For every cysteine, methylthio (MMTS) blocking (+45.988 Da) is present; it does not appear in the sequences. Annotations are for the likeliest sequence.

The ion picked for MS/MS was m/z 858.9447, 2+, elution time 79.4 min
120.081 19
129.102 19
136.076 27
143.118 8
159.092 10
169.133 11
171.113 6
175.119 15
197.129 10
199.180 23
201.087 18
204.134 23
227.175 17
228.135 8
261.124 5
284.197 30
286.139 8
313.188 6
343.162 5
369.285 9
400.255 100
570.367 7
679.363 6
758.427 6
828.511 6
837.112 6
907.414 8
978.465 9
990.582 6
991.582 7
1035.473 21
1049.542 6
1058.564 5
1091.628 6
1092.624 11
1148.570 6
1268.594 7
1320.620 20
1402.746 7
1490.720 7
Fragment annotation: 204.134 is y2, 400.255 is y4, 570.367 is y6, 758.427 is y8, 907.414 is y9, 978.465 is y10, 1035.473 is y11, 1148.570 is y12, 1320.620 is y14, 1490.720 is y16, 227.175 is b2, 284.197 is b3, 129.102 is y1-H2O, 199.180 is a2, 143.118 is int LG-CO, 169.133 is int PV-CO, 171.113 is int LG, 197.129 is int PV, 228.135 is int GLG, 286.139 is int LGD, 343.162 is int GLGD
What it could be:
- ILGLGDLGACGMGIPVGK | 99%
Modified residues: only the fixed ones
Monoisotopic mass: 1715.8773 Da
Share of listed intensity explained: 66%
Bonds covered: 11 of 17
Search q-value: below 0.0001
Protein: Malic enzyme (LOC103519081, A0A3Q0JD10)
Location: 153-170
Order not fixed by the main ion series: G5-D6, G11-M12, G13-I14, P15-V16, G17-K18

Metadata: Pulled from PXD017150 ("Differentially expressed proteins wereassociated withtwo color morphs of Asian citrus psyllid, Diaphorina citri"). Organism: Diaphorina citri. The protease used was trypsin. Mass spectrometer used: Q Exactive.